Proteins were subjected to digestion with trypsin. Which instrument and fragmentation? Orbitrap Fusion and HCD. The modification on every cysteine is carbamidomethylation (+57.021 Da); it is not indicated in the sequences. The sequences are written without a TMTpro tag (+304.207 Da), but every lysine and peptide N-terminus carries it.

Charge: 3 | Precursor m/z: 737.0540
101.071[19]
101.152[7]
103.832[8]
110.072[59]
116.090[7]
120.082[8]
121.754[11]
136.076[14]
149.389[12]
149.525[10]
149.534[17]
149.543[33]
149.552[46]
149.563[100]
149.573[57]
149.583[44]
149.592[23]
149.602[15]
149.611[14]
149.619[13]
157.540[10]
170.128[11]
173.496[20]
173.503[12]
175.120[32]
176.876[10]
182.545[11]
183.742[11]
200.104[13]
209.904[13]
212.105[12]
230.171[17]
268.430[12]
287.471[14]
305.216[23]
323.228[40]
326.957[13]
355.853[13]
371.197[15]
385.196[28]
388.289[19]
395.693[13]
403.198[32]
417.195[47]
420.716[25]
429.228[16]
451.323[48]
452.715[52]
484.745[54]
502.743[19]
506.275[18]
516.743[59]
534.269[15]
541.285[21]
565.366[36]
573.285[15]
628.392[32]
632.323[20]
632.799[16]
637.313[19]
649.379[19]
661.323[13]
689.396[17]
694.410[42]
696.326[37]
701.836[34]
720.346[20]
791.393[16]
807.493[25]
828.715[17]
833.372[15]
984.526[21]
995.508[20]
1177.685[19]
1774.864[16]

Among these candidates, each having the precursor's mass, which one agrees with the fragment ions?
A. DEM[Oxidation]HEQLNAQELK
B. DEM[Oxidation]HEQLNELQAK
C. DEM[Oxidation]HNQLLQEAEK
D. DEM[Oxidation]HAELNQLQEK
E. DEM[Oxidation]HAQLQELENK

E.

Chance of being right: 0.99
Fragment assignments:
451.323	y1
565.366	y2
694.410	y3
807.493	y4
1177.685	y7
696.326	b3
833.372	b4
417.195	b4^2+
452.715	b5^2+
516.743	b6^2+
573.285	b7^2+
637.313	b8^2+
701.836	b9^2+
632.323	b3-64
371.197	LQE internal
101.071	imm(Q)
110.072	imm(H)
305.216	cleaved tag